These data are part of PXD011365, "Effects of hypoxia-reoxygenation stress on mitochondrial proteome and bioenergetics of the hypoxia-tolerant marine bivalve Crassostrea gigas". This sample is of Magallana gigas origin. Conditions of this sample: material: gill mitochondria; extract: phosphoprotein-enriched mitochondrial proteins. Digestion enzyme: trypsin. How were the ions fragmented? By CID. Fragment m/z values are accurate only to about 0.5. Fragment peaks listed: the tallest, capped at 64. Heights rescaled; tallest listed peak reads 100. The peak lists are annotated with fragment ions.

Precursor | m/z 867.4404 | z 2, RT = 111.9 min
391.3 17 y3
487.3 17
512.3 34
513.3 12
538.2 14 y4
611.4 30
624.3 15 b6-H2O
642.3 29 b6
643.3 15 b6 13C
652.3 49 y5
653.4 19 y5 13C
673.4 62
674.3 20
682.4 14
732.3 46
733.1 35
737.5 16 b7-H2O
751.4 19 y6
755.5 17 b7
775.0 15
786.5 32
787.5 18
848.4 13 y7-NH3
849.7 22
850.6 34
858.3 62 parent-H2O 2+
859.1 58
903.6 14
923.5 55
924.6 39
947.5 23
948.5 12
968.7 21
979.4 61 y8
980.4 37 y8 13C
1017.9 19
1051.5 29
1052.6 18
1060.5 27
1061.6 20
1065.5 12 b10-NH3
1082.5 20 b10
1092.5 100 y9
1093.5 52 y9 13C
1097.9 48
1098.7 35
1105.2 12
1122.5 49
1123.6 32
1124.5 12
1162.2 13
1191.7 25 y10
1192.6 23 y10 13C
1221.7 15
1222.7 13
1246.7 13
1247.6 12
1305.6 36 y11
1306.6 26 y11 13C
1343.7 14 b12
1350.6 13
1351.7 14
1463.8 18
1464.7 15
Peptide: IDTVNVLNNVNFDEK (confidence 99%)
Mods: none | Precursor mass error: +1.8 ppm | Bond coverage: 8 of 14 | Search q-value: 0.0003